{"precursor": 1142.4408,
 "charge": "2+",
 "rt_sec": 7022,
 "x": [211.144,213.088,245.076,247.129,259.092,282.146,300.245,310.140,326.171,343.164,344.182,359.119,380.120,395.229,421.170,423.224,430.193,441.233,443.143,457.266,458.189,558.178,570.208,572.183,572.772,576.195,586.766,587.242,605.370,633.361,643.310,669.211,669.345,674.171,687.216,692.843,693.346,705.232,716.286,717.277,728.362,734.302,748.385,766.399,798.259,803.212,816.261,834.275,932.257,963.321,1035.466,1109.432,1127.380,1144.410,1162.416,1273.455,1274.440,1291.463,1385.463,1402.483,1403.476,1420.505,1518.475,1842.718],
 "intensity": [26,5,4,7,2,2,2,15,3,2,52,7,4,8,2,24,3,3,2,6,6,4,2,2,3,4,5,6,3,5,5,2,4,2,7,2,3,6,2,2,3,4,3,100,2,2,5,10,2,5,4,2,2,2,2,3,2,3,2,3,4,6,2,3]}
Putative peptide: DENVEFDS[+79.9663]DEEEPPDLPLD - 99%
Modifications: phosphorylation on S8
Molecular formula: C93H135N20O45P
Intensity explained: 70%
Backbone bonds with an ion: 9 of 18
Protein: Sodium channel modifier 1 (SCNM1, Q9BWG6)
Residues: 212-230
Species: Homo sapiens
Residues the ladder does not order: D1-E2, E5-F6, D7-E12, P14-D15, L18-D19
Labelled peaks:
211.144	internal LP
213.088	internal PD
245.076	b2
247.129	y2
259.092	internal EE
310.140	internal PPD
326.171	y3-H2O
343.164	internal ENV
344.182	y3
359.119	b3
423.224	internal PPDL
430.193	a4
457.266	y4
458.189	b4
570.208	b5-NH3
633.361	internal PPDLPL
669.345	y6
716.286	b6-H2O
717.277	b6-NH3
734.302	b6
748.385	y7-H2O
766.399	y7
1162.416	b10-H3PO4
1291.463	b11-H3PO4
1420.505	b12-H3PO4
1518.475	b12
1842.718	b16-H3PO4

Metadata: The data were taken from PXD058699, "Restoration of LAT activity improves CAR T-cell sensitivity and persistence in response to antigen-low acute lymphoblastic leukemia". Sample from Homo sapiens. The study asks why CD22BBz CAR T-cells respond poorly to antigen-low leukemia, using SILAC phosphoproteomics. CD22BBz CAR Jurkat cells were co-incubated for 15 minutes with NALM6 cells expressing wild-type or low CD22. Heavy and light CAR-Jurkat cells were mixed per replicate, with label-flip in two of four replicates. Conditions of this sample: strain: Jurkat (CD22BBz CAR clone) co-incubated with NALM6; material: cells; time: 15 min co-incubation; extract: phosphopeptides (TiO2 and Fe-NTA enrichment); fraction: high pH fraction 5. Peptides were generated by digestion with trypsin. Peptides were fragmented with HCD and the spectra were recorded on Q Exactive HF-X.